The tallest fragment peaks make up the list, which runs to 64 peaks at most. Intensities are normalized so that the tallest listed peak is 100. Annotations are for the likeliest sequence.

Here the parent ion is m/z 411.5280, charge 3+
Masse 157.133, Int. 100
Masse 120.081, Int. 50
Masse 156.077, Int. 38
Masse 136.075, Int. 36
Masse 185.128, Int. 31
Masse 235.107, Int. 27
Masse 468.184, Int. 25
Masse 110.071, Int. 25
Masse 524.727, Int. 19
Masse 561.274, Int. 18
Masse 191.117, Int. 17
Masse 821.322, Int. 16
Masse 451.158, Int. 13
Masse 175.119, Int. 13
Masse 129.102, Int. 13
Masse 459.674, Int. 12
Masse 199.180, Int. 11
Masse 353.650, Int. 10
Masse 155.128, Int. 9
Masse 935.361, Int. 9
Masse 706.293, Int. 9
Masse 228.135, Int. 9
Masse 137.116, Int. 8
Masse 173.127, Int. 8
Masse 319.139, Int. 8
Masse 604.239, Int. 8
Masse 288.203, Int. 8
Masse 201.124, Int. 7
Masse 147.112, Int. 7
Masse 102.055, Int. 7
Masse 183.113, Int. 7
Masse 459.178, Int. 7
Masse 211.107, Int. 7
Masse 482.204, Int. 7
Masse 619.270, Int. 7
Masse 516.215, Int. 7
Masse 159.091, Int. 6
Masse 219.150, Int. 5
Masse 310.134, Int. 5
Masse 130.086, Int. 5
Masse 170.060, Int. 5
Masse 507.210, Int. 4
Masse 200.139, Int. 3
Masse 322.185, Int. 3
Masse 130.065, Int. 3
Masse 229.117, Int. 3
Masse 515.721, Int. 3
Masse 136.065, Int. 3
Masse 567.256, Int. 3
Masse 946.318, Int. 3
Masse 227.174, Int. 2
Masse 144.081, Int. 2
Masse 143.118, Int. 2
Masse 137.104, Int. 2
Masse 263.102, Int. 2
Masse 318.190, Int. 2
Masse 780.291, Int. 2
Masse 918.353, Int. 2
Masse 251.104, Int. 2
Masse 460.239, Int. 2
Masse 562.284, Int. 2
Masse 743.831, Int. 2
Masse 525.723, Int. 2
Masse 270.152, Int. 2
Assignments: y1 (156.077) | y2 (319.139) | y3 (482.204) | y4++ (310.134) | y5 (706.293) | y5++ (353.650) | y6 (821.322) | y7 (935.361) | y7++ (468.184) | y8++ (524.727) | b2 (185.128) | y7-H2O++ (459.178) | y7-NH3++ (459.674) | y8-H2O++ (515.721) | y8-NH3++ (516.215) | a2 (157.133) | int. LL-CO (199.180) | int. LN-CO (200.139) | int. LL (227.174) | int. LN (228.135) | immonium H (110.071) | immonium Y (136.075)
Top candidate: ALLNN(deam)SHYYH (probable)
Calculated mass: 1231.5622 Da | Cleavages seen: 8 of 9 | From protein: Dihydrolipoyl dehydrogenase, mitochondrial (DLD, P09622) | Location: 90-99 | Species: Homo sapiens | Observed mass: 1231.562 Da | Residues whose order the peaks leave open: A1-L2

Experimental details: The sample was prepared from Homo sapiens. The study characterizes the proteome of gland-confined prostate tumors and adjacent non-malignant prostate tissue from formalin-fixed paraffin-embedded radical prostatectomy specimens. Tissue lysates were quantified against a Super-SILAC spike-in standard and fractionated by strong anion exchange; this part holds fractions from four specimens. Sample details: material: prostate tissue (FFPE); method: Super-SILAC spike-in, Q Exactive; extract: whole cell protein extract, FASP, SAX fractionated. Fragmentation type: HCD.